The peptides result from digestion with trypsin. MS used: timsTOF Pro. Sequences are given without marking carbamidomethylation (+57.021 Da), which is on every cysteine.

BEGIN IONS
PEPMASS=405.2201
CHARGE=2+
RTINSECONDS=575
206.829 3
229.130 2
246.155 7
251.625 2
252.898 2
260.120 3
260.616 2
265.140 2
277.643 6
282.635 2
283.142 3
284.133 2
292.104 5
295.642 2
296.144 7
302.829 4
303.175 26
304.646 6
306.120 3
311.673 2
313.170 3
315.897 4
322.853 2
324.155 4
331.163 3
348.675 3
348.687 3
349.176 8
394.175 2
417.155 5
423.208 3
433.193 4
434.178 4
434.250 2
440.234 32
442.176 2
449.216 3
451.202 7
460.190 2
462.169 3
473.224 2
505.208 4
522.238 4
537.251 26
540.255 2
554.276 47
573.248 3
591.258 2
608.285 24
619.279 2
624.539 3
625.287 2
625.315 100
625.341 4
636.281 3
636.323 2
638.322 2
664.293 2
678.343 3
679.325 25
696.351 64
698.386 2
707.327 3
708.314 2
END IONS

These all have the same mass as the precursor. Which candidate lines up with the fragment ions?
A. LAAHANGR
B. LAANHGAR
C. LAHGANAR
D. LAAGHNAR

Option: B; peptide: LAANHGAR. Ion matches (b and y): 5 for A, 8 for B, 4 for C and 6 for D.

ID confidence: 99%
Fragment annotation: y2-NH3 229.130, y2 246.155, y5²⁺ 277.643, y3 303.175, y6-NH3²⁺ 304.646, y7²⁺ 348.675, y4-NH3 423.208, y4 440.234, y5-NH3 537.251, y5 554.276, y6-NH3 608.285, y6 625.315, y7-NH3 679.325, y7 696.351